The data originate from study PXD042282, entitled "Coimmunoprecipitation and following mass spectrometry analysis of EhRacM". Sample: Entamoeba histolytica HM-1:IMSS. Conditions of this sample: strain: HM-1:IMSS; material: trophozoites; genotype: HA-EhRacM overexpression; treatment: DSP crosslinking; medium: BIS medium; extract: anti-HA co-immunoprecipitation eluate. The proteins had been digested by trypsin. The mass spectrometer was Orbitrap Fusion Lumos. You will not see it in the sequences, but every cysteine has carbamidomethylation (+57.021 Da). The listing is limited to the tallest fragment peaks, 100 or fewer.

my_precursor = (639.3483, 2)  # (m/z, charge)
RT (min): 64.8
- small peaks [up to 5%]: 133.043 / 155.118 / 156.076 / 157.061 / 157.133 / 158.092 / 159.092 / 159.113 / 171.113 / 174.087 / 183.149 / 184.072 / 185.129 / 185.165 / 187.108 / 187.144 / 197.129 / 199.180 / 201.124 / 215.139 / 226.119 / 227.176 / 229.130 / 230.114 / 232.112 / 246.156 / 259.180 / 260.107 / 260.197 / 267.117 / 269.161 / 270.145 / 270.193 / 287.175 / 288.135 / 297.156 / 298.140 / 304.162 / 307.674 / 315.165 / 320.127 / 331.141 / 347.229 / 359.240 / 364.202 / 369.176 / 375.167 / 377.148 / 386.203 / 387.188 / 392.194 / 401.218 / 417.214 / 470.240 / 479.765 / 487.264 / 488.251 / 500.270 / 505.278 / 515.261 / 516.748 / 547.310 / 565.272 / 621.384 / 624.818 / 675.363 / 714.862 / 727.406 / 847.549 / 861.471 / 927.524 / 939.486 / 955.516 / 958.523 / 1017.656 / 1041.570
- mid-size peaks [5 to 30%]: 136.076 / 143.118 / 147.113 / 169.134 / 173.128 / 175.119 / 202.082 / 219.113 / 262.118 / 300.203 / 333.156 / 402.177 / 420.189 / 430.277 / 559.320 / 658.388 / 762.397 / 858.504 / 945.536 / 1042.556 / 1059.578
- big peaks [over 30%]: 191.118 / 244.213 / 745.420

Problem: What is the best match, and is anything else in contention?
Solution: AFNSISVEALAR, secure, 99%

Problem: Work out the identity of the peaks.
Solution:
y1 175.119
y2 246.156
y3 359.240
y4 430.277
y5 559.320
y6 658.388
y7 745.420
y8 858.504
y9 945.536
y10 1059.578
b2 219.113
b3 333.156
b4 420.189
y1-17 158.092
y2-17 229.130
y7-18 727.406
y9-18 927.524
y10-18 1041.570
y10-17 1042.556
b4-18 402.177
b5-18 515.261
a2 191.118
a4 392.194
internal AL-28 157.133
internal SV-28 159.113
internal SI-28 173.128
internal NS-28 174.087
internal NS-18 184.072
internal AL 185.129
internal SV 187.108
internal SI 201.124
internal NS 202.082
internal FN 262.118
internal NSI-18 297.156
internal NSI 315.165
internal SVEA 387.188